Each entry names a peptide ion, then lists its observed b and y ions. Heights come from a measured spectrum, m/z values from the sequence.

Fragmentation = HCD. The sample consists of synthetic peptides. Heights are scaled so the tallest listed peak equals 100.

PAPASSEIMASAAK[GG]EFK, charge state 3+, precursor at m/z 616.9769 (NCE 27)
147.1128 19 y1
169.0972 43 b2
294.1812 15 y2
337.1870 5 b4
404.2216 12 y6^2
423.2238 10 y3
424.2191 9 b5
447.7376 18 y7^2
483.2562 16 y8^2
548.7764 10 y9^2
605.3184 6 y10^2
640.2937 75 b7
665.3617 32 y4
736.3988 63 y5
753.3777 96 b8
807.4359 48 y6
840.9167 90 y15^2
876.4352 20 y16^2
884.4182 28 b9
894.4680 100 y7
955.4553 11 b10
965.5051 84 y8
1096.5455 48 y9
1209.6296 6 y10

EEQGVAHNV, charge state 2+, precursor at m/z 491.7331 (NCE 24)
118.0863 2 y1
232.1292 5 y2
259.0925 18 b2
362.6905 34 y7^2
369.1881 15 y3
387.1510 7 b3
427.2118 2 y8^2
433.1936 2 b8^2
440.2252 100 y4
444.1725 2 b4
539.2936 17 y5
543.2409 3 b5
596.3151 86 y6
724.3737 23 y7
751.3369 2 b7

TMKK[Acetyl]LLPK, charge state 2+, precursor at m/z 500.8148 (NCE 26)
147.1128 11 y1
233.0954 16 b2
244.1656 100 y2
357.2496 13 y3
361.1904 2 b3
384.7707 62 y6^2
450.2910 30 y7^2
470.3337 8 y4
531.2960 7 b4
640.4392 30 y5
644.3800 18 b5
757.4641 57 b6
768.5342 74 y6
854.5168 4 b7
899.5746 4 y7

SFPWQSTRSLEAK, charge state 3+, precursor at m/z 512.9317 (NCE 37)
147.1128 70 y1
218.1499 100 y2
235.1077 32 b2
347.1925 7 y3
446.2484 12 y8^2
460.2766 3 y4
510.2776 38 y9^2
547.3086 7 y5
595.8013 4 b10^2
603.3173 89 y10^2
651.8437 62 y11^2
703.4097 3 y6
804.4574 11 y7
891.4894 74 y8
990.4792 5 b8
1019.5480 73 y9
1205.6273 26 y10